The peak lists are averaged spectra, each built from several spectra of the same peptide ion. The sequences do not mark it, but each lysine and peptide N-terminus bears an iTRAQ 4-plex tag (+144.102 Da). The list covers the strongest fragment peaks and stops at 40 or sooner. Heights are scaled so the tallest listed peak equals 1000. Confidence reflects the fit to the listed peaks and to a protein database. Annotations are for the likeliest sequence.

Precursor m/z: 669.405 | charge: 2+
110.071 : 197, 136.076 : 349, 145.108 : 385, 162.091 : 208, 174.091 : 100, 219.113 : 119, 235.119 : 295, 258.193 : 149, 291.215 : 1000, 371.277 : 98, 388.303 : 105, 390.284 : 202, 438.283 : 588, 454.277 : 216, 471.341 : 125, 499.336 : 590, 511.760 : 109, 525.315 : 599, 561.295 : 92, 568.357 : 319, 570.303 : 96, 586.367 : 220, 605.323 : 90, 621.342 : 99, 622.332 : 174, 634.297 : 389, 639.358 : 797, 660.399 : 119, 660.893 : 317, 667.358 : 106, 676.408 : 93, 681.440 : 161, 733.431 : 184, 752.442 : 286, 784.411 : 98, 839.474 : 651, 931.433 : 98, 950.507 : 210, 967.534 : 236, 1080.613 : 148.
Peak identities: y1 +K (291.22); y2 +F (438.28); y3 +S (525.32); y4 +N (639.36); y5 +I (752.44); y6 +S (839.47); y7 +Q (967.53); y8 +I (1080.61); b1 +L (258.19); b2 +I (371.28); b3 +Q (499.34); b4 +S (586.37); y4-H2O (621.34); y4-NH3 (622.33); y7-NH3 (950.51); b4-H2O (568.36); b5-H2O (681.44); a3 (471.34); prec-H2O^2 (660.40); prec-NH3^2 (660.89); intact tag (145.11)
Putative IDs:
1. LIQSINSFK, probability 0.99
Theoretical neutral mass: 1336.7958 Da | Residues the ladder does not order: none

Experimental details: Species sampled: Plasmodium falciparum. Spectra were acquired by HCD fragmentation.